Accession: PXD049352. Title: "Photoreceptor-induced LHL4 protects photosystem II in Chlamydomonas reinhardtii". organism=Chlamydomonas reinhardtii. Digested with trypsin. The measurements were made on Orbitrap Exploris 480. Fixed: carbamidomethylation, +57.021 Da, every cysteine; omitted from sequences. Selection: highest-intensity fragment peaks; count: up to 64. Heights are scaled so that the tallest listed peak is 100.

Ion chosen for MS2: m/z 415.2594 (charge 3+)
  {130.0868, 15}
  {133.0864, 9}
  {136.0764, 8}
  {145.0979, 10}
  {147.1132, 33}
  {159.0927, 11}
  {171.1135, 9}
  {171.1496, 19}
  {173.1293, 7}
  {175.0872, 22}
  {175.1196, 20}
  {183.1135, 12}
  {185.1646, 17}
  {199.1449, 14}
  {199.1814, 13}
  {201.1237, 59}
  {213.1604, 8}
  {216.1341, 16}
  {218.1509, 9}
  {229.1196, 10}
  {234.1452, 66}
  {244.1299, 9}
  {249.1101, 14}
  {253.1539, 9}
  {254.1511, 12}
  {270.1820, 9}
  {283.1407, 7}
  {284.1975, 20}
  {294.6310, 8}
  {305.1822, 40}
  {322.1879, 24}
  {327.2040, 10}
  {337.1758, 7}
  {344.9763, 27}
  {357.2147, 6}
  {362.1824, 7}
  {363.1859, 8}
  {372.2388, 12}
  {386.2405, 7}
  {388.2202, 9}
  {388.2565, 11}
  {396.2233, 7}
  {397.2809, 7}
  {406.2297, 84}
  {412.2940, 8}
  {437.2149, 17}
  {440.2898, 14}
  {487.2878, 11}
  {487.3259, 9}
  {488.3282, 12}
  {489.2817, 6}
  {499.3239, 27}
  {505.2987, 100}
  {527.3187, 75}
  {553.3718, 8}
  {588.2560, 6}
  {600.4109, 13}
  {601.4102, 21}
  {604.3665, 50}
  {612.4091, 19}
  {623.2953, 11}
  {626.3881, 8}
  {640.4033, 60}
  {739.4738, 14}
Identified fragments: 147.1132 y1 +K, 234.1452 y2 +S, 305.1822 y3 +A, 406.2297 y4 +T, 505.2987 y5 +V, 253.1539 y5(2+), 604.3665 y6 +V, 244.1299 b2 +DK, 527.3187 b5 +GLL, 640.4033 b6 +L, 739.4738 b7 +V, 130.0868 y1-NH3, 388.2202 y4-H2O, 487.2878 y5-H2O, 283.1407 b3-H2O, 396.2233 b4-H2O, 216.1341 a2, 499.3239 a5, 612.4091 a6, 171.1135 int(GL), 171.1496 int(VV-CO), 173.1293 int(VT-CO), 183.1135 int(VT-H2O), 185.1646 int(LV-CO), 199.1449 int(VV), 201.1237 int(VT), 213.1604 int(LV), 284.1975 int(GLL), 397.2809 int(GLLL), 412.2940 int(KGLL)
Putative peptide: DKGLLLVVTASK
Confidence in the match: 0.99
Modified residues: none
Mass error: +1.3 ppm
Explained intensity: 68%
Backbone bonds with an ion: 8 of 11
Taxon: Chlamydomonas reinhardtii
Residues whose order the peaks leave open: D1-K2, G3-L5